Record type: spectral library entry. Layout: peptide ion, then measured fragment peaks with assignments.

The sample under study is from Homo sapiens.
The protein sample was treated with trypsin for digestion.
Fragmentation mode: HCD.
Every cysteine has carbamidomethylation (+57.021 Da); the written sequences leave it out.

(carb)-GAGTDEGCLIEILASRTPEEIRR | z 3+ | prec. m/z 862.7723
120.080=1000; 129.102=295; 131.081=169 GT-CO internal
136.075=164; 147.113=219; 159.076=169 GT internal
172.071=294 b2; 175.119=913 y1; 217.081=152 TD internal
219.112=135; 229.093=344 b3; 256.092=177
261.159=239; 288.134=865; 294.181=163
306.144=224; 330.140=203 b4; 341.145=195
345.141=127 AGTD internal; 374.243=202; 377.183=234
408.223=261; 490.249=209; 607.832=159 y10++
634.318=982; 662.323=641; 664.373=223 y11++
709.046=129; 720.916=366 y12++; 749.342=163
776.927=138 y13-NH3++; 785.437=438 y13++; 805.740=148
806.081=306; 820.389=129; 823.754=126
829.424=229 y22+++; 833.472=127 y14-NH3++; 841.980=405 y14++
848.428=279; 848.767=503; 851.421=179
857.093=367 parent-NH3+++; 876.426=133; 890.010=136 y15-NH3++
898.520=374 y15++; 928.995=159; 970.023=161 y16-NH3++
978.536=294 y16++; 984.469=153; 984.952=175
985.465=248; 998.542=333 y17-NH3++; 1007.047=961 y17++
1062.565=166 y18-H2O++; 1063.059=349 y18-NH3++; 1071.570=475 y18++
1096.527=133; 1120.579=252; 1129.083=424 y19++
1141.052=127; 1199.602=144 y21-NH3++; 1208.115=152 y21++
1334.609=186
Assignment confidence: 99%

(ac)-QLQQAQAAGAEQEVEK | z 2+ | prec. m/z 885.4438
131.119=35; 143.083=87 a1; 147.114=98 y1
171.078=864 b1; 200.104=79 QA internal; 239.115=64
239.140=32; 240.099=106; 242.151=527 LQ internal
257.126=226 QQ internal; 258.147=96 y2-H2O; 259.175=47
276.157=148 y2; 284.162=390 b2; 301.188=131
310.152=61; 311.137=105; 328.164=199 QQA internal
353.185=86; 370.211=416 LQQ internal; 375.227=132 y3
382.173=83; 412.222=283 b3; 429.249=65
439.195=64; 441.247=115 LQQA internal; 504.265=122 y4
510.235=99; 523.256=33 b4-NH3; 540.281=383 b4
569.308=99; 594.292=63 b5-NH3; 611.319=603 b5
632.331=196 y5; 670.830=98 y13-H2O++; 711.385=34
727.347=37; 734.858=145 y14-H2O++; 739.370=65
744.369=37; 761.372=221 y6; 791.900=52 y15-NH3++
793.391=79 b7-NH3; 800.904=33; 810.416=470 b7
814.359=35; 832.414=182 y7; 889.432=1000 y8
960.469=900 y9; 1031.506=816 y10; 1141.559=33 y11-H2O
1142.543=308 y11-NH3; 1159.563=505 y11; 1195.562=58
1213.574=33 y12-NH3; 1230.605=678 y12; 1253.671=35
1341.633=206 y13-NH3; 1358.663=377 y13; 1360.657=66
1469.690=35 y14-NH3; 1470.703=69; 1486.716=34 y14
1487.737=63
Assignment confidence: 99%